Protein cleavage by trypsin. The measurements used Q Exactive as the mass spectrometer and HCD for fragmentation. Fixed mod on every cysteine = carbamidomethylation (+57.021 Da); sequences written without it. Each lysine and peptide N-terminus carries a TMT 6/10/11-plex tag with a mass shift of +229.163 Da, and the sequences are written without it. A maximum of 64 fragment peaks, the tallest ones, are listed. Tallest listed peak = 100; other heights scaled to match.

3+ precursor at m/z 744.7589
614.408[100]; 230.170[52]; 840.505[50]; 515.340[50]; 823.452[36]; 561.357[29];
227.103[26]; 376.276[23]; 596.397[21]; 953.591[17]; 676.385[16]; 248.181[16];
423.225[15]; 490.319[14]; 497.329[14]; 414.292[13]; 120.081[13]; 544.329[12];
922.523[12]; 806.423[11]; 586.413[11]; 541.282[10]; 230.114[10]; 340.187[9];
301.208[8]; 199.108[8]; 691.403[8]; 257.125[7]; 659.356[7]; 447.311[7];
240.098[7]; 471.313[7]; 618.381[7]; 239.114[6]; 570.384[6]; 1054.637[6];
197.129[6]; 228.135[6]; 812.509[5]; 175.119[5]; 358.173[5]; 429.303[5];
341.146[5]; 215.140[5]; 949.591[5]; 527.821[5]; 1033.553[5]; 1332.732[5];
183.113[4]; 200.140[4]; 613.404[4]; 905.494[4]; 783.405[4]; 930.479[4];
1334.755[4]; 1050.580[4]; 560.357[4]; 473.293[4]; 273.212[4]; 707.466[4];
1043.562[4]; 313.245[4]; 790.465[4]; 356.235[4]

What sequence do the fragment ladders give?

The precursor at m/z 744.7589 with charge 3+ has a neutral mass of 2231.255 Da.

The y series is read from the C-terminus and starts from water plus a proton (19.018):
y2 490.319: +471.301 = a gap, perhaps K(+229.16) + N
y3 561.357: +71.038 = A
y4 676.385: +115.028 = D
y5 823.452: +147.067 = F
y6 922.523: +99.071 = V
y7 1050.580: +128.057 = Q
Between the last y ion and the whole peptide (MH+): 1181.68 = an unread stretch

b series read N-terminus first; origin at a proton (1.007):
b1 301.208: +300.201 = A with the terminal +229.16
b2 414.292: +113.084 = L/I
b3 515.340: +101.048 = T
b4 614.408: +99.068 = V
b6 840.505: +226.097 = a gap, perhaps E + P
b7 953.591: +113.086 = L/I
b8 1054.637: +101.046 = T

The complement of y 1050.580 lies 128.05 from b 1054.637: Q

Putting the steps together: ALTV[226.097 Da]LTQQVFDA[471.301 Da]. This is not a full sequence. L stands for leucine or isoleucine, which have the same mass.

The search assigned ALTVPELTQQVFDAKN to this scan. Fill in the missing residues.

The gap of 226.097 is PE, calculated 226.095.
The gap of 471.301 is K(tmt)N, calculated 471.301.
Whole peptide: calculated 2231.257 Da, measured 2231.255.

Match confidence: firm
Fragment ions:
120.081,immonium F
197.129,int VP
199.108,int PE-28
200.140,int QV-28
215.140,int LT
227.103,int PE
228.135,int QV
230.114,int TQ
230.170,intact tag
257.125,int QQ
273.212,a1
301.208,b1
340.187,int PEL
358.173,int TQQ
414.292,b2
429.303,int AK
473.293,y2-17
490.319,y2
497.329,b3-18
515.340,b3
544.329,y3-17
561.357,y3
586.413,a4
596.397,b4-18
614.408,b4
659.356,y4-17
676.385,y4
691.403,int FDAK
806.423,y5-17
812.509,a6
823.452,y5
840.505,b6
905.494,y6-17
922.523,y6
953.591,b7
1033.553,y7-17
1050.580,y7
1054.637,b8